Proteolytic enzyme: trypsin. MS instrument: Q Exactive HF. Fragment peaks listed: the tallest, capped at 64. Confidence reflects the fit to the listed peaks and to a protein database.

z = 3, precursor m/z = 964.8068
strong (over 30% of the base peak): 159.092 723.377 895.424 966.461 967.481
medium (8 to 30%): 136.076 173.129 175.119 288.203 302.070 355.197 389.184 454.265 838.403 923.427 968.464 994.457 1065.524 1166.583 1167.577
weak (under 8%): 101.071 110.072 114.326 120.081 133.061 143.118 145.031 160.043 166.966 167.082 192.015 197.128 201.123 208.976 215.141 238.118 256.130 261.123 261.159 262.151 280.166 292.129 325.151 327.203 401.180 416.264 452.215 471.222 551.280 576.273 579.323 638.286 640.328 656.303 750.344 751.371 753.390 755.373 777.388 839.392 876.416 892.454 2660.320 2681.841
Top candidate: (me2)-VDWPSAVVEGGSSGSGLLTVAGDGSYQLR
Match probability: 40%
Alternatives: other (60%)
Observed mass: 2891.399 Da
Ion assignments:
- imm Q, 101.07
- imm Y, 136.08
- imm W, 159.09
- TV-CO internal, 173.13
- y1, 175.12
- TV internal, 201.12
- a2, 215.14
- PSA-H2O internal, 238.12
- PSA internal, 256.13
- y2, 288.20
- YQ internal, 292.13
- PSAV internal, 355.20
- y3, 416.26
- PSAVV internal, 454.27
- y4, 579.32
- y12²⁺, 640.33
- y6, 723.38
- y7, 838.40
- y8, 895.42
- y9, 966.46
- y10, 1065.52
- y11, 1166.58
- y11+i, 1167.58